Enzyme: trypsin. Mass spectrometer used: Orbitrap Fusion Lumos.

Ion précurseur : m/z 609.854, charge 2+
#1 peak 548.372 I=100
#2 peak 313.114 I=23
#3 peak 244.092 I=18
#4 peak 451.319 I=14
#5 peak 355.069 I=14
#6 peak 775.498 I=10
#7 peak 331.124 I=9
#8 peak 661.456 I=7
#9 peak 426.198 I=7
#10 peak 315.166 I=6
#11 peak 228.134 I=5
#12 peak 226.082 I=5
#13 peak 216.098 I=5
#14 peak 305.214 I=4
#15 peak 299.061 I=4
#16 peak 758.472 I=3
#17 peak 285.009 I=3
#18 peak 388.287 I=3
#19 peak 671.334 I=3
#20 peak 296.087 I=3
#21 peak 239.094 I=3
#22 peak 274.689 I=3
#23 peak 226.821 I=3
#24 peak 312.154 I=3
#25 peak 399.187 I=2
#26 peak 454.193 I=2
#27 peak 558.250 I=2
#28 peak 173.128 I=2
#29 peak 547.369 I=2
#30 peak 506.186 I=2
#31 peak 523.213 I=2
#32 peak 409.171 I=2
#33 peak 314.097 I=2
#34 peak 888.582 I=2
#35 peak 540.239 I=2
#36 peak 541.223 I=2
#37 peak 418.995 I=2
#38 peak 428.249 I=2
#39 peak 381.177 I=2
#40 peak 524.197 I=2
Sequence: NESINLPK(+304.21)
Certainty: 99%
PTMs: a TMTpro tag on K8
Calculated mass: 1217.6940 Da
Share of listed intensity explained: 80%
Bonds covered: 6 of 7
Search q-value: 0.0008
Source protein: Uncharacterized protein (Bd2212, Q6ML11)
Residues: 179-186
Taxon: Bdellovibrio bacteriovorus
Order not shown by the fragments: N1-E2
Marked peaks: 548.372: y2, 313.114: b3-H2O, 244.092: b2, 451.319: y1, 775.498: y4, 331.124: b3, 661.456: y3, 426.198: b4-H2O, 315.166: int(SIN), 228.134: int(IN), 226.082: b2-H2O, 216.098: a2, 305.214: intact tag, 758.472: y4-NH3, 671.334: b6, 558.250: b5, 314.097: b3-NH3, 888.582: y5, 540.239: b5-H2O, 541.223: b5-NH3, 428.249: int(SINL)